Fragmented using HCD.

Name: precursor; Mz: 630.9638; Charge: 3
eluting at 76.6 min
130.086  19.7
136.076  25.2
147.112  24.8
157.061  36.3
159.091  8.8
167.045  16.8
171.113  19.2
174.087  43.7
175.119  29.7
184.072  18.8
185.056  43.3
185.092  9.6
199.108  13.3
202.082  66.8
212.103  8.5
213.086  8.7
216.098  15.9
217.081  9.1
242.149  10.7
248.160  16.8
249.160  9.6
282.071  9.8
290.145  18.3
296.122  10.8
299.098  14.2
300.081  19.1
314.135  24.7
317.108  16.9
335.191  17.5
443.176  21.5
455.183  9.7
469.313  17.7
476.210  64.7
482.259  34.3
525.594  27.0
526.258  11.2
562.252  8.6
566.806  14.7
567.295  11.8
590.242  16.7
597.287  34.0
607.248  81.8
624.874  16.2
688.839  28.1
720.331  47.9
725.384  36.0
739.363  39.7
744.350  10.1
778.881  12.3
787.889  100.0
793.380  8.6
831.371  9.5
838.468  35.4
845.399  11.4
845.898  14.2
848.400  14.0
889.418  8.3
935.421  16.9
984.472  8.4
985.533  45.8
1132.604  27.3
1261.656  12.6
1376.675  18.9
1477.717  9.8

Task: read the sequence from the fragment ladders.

A precursor at m/z 630.9638 with charge 3+ means a neutral mass of 1889.870 Da.

y series read C-terminus first; origin at water plus a proton (19.018):
y1 147.112: +128.094 = K
y2 248.160: +101.048 = T
y3 335.191: +87.031 = S
y4 482.259: +147.068 = F
y5 597.287: +115.028 = D
y6 725.384: +128.097 = K
y7 838.468: +113.084 = L/I
y8 985.533: +147.065 = F
y9 1132.604: +147.071 = F
y10 1261.656: +129.052 = E
y11 1376.675: +115.019 = D
y12 1477.717: +101.042 = T
Gap between the last y ion and the whole peptide (MH+): 413.16 = a stretch of undetermined residues

b-ion series, N-terminus onward, starting at 1.007 (a proton):
b2 202.082: +201.075 = a gap, perhaps N + S
b3 317.108: +115.026 = D

Joining the ladders at b 317.108 and y 1477.717: 97.06 = P

Together the steps give [201.075]DPTDEFFLKDFSTK, with each open stretch written as its mass. L stands for leucine or isoleucine, which have the same mass.

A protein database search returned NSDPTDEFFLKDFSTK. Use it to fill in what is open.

Gap 201.075 -> NS (201.075)
The whole peptide comes to 1889.868 Da, against 1889.870 measured.

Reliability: 0.99
Fragment ions:
| m/z | ion |
|---|---|
| 130.086 | y1-NH3 |
| 147.112 | y1 |
| 171.113 | internal PT-CO |
| 174.087 | a2 |
| 184.072 | b2-H2O |
| 185.056 | b2-NH3 |
| 185.092 | internal DP-CO |
| 199.108 | internal PT |
| 202.082 | b2 |
| 213.086 | internal DP |
| 217.081 | internal TD |
| 248.160 | y2 |
| 290.145 | y5-H2O++ |
| 296.122 | internal DPT-H2O |
| 299.098 | b3-H2O |
| 300.081 | b3-NH3 |
| 314.135 | internal DPT |
| 317.108 | b3 |
| 335.191 | y3 |
| 443.176 | internal PTDE |
| 482.259 | y4 |
| 525.594 | y13+++ |
| 566.806 | y9++ |
| 590.242 | internal PTDEF |
| 597.287 | y5 |
| 688.839 | y11++ |
| 725.384 | y6 |
| 739.363 | y12++ |
| 778.881 | y13-H2O++ |
| 787.889 | y13++ |
| 838.468 | y7 |
| 845.399 | y14++ |
| 845.898 | y14++ M+1 |
| 985.533 | y8 |
| 1132.604 | y9 |
| 1261.656 | y10 |
| 1376.675 | y11 |
| 1477.717 | y12 |